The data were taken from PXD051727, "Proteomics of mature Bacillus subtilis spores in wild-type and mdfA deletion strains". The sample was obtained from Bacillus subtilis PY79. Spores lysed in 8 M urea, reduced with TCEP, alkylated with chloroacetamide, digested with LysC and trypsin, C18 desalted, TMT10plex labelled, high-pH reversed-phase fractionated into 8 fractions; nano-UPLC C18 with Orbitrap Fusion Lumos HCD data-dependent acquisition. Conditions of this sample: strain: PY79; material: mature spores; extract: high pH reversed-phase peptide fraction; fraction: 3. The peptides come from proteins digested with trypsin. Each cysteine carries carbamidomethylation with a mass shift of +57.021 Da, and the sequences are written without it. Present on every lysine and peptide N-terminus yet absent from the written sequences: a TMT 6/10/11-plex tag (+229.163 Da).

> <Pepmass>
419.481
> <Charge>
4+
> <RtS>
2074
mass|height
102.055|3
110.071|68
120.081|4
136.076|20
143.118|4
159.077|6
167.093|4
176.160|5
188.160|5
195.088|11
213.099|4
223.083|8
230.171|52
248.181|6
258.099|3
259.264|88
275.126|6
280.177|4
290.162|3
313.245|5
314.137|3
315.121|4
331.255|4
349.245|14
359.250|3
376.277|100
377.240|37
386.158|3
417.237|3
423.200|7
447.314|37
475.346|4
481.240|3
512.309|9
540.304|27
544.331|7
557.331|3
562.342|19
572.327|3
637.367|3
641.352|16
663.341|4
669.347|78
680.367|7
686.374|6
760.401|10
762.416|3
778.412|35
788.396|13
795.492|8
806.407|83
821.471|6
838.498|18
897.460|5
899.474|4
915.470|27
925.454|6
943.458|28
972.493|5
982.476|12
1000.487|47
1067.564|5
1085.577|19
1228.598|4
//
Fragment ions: y(1) at 376.277, y(2) at 447.314, y(3) at 562.342, b(1) at 377.240, b(2) at 540.304, b(3) at 669.347, b(4) at 806.407, b(5) at 943.458, b(6) at 1000.487, b(8) at 1228.598, y(1)-NH3 at 359.250, y(3)-H2O at 544.331, b(4)-H2O at 788.396, b(5)-H2O at 925.454, b(6)-H2O at 982.476, a(1) at 349.245, a(2) at 512.309, a(3) at 641.352, a(4) at 778.412, a(5) at 915.470, a(6) at 972.493, internal HG-CO at 167.093, internal HG at 195.088, internal HH at 275.126, internal HGID at 423.200, imm E at 102.055, imm H at 110.071, imm F at 120.081, imm Y at 136.076, whole tag at 230.171
Top candidate: FYEHHGIDAK
Probability: 0.99
Matched intensity: 74%
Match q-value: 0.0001
Residues whose order the peaks leave open: none